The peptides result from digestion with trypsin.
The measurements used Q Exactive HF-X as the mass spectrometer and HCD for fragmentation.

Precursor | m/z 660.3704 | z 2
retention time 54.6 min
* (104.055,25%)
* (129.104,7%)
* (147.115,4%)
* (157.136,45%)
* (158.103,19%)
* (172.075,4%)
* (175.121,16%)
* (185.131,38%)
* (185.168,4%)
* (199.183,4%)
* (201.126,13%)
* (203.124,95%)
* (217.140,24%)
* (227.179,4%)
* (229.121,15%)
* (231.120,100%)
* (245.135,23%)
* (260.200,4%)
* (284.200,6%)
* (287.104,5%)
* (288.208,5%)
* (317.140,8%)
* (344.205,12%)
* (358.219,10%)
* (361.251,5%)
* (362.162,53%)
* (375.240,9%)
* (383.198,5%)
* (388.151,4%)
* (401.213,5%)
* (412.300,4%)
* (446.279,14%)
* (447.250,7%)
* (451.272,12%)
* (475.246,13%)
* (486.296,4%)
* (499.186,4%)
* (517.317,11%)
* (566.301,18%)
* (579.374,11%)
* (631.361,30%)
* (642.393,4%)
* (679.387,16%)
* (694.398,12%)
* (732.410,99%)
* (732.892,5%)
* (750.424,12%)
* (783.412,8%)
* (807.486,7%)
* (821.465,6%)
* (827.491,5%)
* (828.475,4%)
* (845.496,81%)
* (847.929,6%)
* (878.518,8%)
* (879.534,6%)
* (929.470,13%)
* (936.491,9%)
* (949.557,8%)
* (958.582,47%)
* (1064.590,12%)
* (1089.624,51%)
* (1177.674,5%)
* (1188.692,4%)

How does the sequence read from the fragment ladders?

Precursor at m/z 660.3704 and 2+, hence neutral mass 1318.726 Da.

The y ions, taken from the C-terminus, build up from water plus a proton (19.018):
y1 175.121: +156.103 = R
y2 288.208: +113.087 = L/I
y3 375.240: +87.032 = S
y4 446.279: +71.039 = A
y5 517.317: +71.038 = A
y6 631.361: +114.044 = N
y7 732.410: +101.049 = T
y8 845.496: +113.086 = L/I
y9 958.582: +113.086 = L/I
y10 1089.624: +131.042 = M
y11 1188.692: +99.068 = V
Remaining mass between the last y ion and MH+: 131.04 = M

b ions, from the N-terminus, starting at a proton (1.007):
b2 231.120: +230.113 = a gap, perhaps M + V
b3 362.162: +131.042 = M
b4 475.246: +113.084 = L/I

Peptide match MVMLLTNAASIR; calc. mass 1318.710 Da. The masses do not tell L from I, so that choice is not read from the ladders.

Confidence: 99%
Explained peaks: 104.055 is imm M | 175.121 is y1 | 199.183 is internal-LL-CO | 201.126 is internal-SI | 203.124 is a2 | 217.140 is internal-ML-CO | 227.179 is internal-LL | 231.120 is b2 | 245.135 is internal-ML | 288.208 is y2 | 344.205 is internal-VML | 358.219 is internal-MLL | 362.162 is b3 | 375.240 is y3 | 446.279 is y4 | 447.250 is a4 | 475.246 is b4 | 517.317 is y5 | 631.361 is y6 | 732.410 is y7 | 827.491 is y8-H2O | 828.475 is y8-NH3 | 845.496 is y8 | 958.582 is y9 | 1089.624 is y10 | 1188.692 is y11